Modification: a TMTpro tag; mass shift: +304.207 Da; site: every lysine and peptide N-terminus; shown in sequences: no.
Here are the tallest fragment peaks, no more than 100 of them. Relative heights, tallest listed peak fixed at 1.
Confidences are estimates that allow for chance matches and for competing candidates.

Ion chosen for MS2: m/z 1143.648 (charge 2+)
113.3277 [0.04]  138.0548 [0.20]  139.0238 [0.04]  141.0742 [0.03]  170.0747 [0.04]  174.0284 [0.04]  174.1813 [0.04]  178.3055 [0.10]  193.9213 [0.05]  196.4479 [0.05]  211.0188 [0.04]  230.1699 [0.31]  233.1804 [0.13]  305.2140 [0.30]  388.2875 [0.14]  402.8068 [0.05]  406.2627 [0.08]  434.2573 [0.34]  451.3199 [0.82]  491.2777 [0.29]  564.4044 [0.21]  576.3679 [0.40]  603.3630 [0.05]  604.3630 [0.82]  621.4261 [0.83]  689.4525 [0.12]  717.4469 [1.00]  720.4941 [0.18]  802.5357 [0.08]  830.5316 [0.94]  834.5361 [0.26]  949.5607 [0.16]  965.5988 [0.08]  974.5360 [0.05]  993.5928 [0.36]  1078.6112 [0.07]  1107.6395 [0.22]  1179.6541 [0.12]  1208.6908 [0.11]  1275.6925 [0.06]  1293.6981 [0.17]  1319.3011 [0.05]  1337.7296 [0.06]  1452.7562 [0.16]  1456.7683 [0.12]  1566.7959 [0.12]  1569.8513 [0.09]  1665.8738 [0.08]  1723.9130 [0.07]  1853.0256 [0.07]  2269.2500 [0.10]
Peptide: EGLLLYNTEN(deam)NVGLK
ID confidence: 99%
PTMs: deamidation on N10; Molecular formula: C90[13C]14H170N20[15N]4O32; Monoisotopic mass: 2285.2764 Da; Intensity explained: 84%; Bonds covered: 14 of 14; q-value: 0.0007; Protein match: Tetraspanin-9 (Tspan9, Q8BJU2); Protein positions: 121-135; Taxon: Mus musculus; Measured neutral mass: 2285.281 Da; Residues whose order the peaks leave open: none
Labelled peaks:
717.4469 b4
830.5316 b5
621.4261 y3
451.3199 y1
604.3630 b3
576.3679 a3
993.5928 b6
434.2573 b1
305.2140 intact tag
491.2777 b2
834.5361 y5
1107.6395 b7
564.4044 y2
720.4941 y4
1293.6981 y9
1452.7562 b10
949.5607 y6
689.4525 a4
1179.6541 y8
1566.7959 b11
1456.7683 y10
1208.6908 b8
1569.8513 y11
802.5357 a5
965.5988 a6
1665.8738 b12
406.2627 a1
1078.6112 y7
1853.0256 y14
1337.7296 b9
1275.6925 y9-H2O

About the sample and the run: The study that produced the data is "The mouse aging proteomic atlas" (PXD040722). The sample is from Mus musculus. Proteomic atlas of aging across eight mouse tissues (aorta, brain, heart, kidney, liver, lung, gastrocnemius muscle, abdominal skin) from male mice aged 6, 15, 24 and 30 months, with 4 biological replicates per age. Whole-tissue lysates and, for five tissues, a low-soluble protein-enriched fraction were analysed with TMT16plex labelling, so each multiplexed run combines all ages. The peptides come from proteins digested with trypsin. Instrument: Orbitrap Fusion Lumos.